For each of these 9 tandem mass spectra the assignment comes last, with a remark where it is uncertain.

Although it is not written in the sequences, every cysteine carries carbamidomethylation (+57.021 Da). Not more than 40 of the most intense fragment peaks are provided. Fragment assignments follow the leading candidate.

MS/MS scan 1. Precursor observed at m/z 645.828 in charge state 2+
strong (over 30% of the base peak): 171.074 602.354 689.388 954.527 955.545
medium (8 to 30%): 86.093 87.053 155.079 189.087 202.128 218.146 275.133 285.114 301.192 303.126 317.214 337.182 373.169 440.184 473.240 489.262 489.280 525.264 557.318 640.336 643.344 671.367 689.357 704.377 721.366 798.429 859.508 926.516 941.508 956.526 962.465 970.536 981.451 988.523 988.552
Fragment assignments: a3 (301.192), y5 (704.377), y7 (962.465)
Proposed peptide: SLQEEREMLR [tentative]
Observed mass: 1289.641 Da

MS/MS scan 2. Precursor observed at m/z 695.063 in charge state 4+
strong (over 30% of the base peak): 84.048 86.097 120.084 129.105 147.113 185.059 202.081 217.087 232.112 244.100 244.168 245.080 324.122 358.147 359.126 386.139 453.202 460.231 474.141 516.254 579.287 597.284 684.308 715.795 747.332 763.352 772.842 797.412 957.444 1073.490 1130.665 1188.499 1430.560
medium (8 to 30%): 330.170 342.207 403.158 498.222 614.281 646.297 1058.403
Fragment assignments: immonium L/I (86.097), y1 (147.113), b2-17 (185.059), b2 (202.081), y2 (244.168), b4 (403.158), y4 (460.231), b5-18 (498.222), y5-18 (579.287), y12^2+ (715.795), b7-17 (747.332), y7 (797.412), y8 (957.444), y12 (1430.560)
Proposed peptide: NSNSLFTLDELIDQDDCISHSEPK [fairly confident]
Protein's organism: Homo sapiens
Observed mass: 2776.223 Da
Residues whose order the peaks leave open: N1-S2, N3-S4, L5-I12, D13-D16, I18-H20, S21-E22

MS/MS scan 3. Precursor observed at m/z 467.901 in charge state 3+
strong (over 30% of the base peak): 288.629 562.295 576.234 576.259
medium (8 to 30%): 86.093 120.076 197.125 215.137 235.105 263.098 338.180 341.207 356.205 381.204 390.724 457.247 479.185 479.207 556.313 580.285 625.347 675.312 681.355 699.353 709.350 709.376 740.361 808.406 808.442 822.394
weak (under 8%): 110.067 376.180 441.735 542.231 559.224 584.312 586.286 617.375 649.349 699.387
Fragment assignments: a2 (215.137), y5^2+ (288.629), internal SIH (338.180), y4 (479.207), y5-17 (559.224), b5-18 (562.295), y5 (576.259), y10^2+ (580.285), y6 (675.312), b6-18 (709.376), b7-18 (808.442), y7 (822.394)
Proposed peptide: ELSIHFVPGSCR [fairly confident]
Protein's organism: Homo sapiens
Observed mass: 1400.681 Da
Residues whose order the peaks leave open: E1-L2, S3-H5, G9-R12

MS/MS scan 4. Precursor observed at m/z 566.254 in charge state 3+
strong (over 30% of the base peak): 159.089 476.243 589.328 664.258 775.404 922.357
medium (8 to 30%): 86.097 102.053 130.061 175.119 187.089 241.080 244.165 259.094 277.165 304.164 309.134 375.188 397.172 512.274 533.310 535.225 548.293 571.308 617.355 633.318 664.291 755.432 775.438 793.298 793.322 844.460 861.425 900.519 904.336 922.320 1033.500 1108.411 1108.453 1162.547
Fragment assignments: immonium L/I (86.097), immonium W (159.089), y1 (175.119), internal EE (259.094), y2 (304.164), b3 (309.134), y4 (476.243), b5 (535.225), y5-18 (571.308), y5 (589.328), b6 (664.258), y6 (775.404), b7 (793.322), b8-18 (904.336), b8 (922.357), y8 (1033.500), b9 (1108.453), y9 (1162.547)
Proposed peptide: HGNPEEEEWLTAER [confident]
Protein's organism: Homo sapiens
Observed mass: 1695.740 Da
Residues whose order the peaks leave open: H1-N3, P4-E5, T11-A12

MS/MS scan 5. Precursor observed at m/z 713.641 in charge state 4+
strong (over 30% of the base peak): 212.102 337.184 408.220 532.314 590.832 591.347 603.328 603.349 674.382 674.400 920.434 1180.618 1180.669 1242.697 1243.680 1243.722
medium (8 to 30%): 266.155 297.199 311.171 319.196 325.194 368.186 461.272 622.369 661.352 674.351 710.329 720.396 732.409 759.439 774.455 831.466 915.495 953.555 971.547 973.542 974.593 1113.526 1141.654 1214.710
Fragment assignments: b3 (212.102), b9 (720.396), b12-18 (973.542), y23^2+ (1243.722)
Proposed peptide: GGPGPGLLALSALGFCLM(ox)LQVSAKRPPK [tentative]
Observed mass: 2850.535 Da

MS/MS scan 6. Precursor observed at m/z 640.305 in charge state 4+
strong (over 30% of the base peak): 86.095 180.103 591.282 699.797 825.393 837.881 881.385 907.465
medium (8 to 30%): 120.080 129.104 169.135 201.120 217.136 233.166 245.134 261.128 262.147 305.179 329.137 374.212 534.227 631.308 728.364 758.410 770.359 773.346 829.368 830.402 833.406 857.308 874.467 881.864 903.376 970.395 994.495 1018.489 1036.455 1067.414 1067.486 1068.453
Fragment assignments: immonium L/I (86.095), immonium F (120.080), y1-18 (129.104), y2-17 (201.120), y3 (305.179), internal IM(ox)L (374.212), y6 (591.282), y13^2+ (699.797), y14^2+ (773.346), y8 (825.393), y16^2+ (903.376), y10-18 (1036.455)
Proposed peptide: MSHKRIM(ox)LFTNEDNPHGNDSAK [tentative]; else M(ox)SHKRIMLFTNEDNPHGNDSAK [tentative]
Localization is not certain.
Protein's organism: Homo sapiens
Observed mass: 2557.191 Da

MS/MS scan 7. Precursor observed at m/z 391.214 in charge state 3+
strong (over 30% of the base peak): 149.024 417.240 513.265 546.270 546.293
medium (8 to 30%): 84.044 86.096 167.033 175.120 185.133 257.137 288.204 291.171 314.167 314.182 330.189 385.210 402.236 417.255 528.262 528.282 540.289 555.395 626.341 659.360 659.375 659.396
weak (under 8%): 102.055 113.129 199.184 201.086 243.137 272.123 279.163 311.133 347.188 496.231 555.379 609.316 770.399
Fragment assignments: immonium E-18 (84.044), immonium L/I (86.096), immonium E (102.055), y1 (175.120), internal AE (201.086), internal AEA (272.123), y2 (288.204), b3 (314.167), y5^2+ (330.189), b4 (385.210), y3 (417.240), b5-17 (496.231), b5 (513.265), y4-18 (528.282), y4 (546.293), b6-17 (609.316), b6 (626.341), y5 (659.375), y6-17 (770.399)
Proposed peptide: LAEAQIEELR [confident]
Protein's organism: Homo sapiens
Observed mass: 1170.620 Da
Residues whose order the peaks leave open: L1-E3

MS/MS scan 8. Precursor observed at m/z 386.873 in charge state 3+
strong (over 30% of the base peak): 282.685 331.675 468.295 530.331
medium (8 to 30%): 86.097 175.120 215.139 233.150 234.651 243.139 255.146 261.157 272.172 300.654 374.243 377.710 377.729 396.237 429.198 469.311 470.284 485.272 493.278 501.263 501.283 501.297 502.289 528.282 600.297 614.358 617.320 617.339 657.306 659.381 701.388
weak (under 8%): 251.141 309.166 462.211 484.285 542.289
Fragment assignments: immonium L/I (86.097), a2 (215.139), b2 (243.139), y2 (261.157), y5-17^2+ (300.654), y5^2+ (309.166), y3 (374.243), b4 (429.198), y4-18 (484.285), y4-17 (485.272), y4 (502.289), b5 (542.289), y5-17 (600.297), y5 (617.320), b6 (657.306)
Proposed peptide: IEEGLDQINK [confident]
Protein's organism: Homo sapiens
Observed mass: 1157.597 Da
Residues whose order the peaks leave open: I1-E2, E3-G4, N9-K10

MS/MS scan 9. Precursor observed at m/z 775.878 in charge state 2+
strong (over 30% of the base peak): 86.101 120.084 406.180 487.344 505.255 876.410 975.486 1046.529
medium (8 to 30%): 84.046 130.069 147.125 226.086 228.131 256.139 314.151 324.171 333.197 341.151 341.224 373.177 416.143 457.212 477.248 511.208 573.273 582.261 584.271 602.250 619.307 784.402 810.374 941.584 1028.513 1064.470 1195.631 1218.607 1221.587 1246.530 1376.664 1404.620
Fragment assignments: y2 (333.197), b3 (406.180), y4-18 (573.273), y6 (876.410), y7 (975.486), y8-18 (1028.513), y8 (1046.529)
Proposed peptide: (pyro)-QFFVAVEREEWK [fairly confident]
Protein's organism: Homo sapiens
Observed mass: 1549.741 Da
Residues whose order the peaks leave open: Q1-F3, E7-E10, W11-K12

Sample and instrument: The material is from Homo sapiens. Peptides were generated by digestion with trypsin. The instrument used was TripleTOF 5600.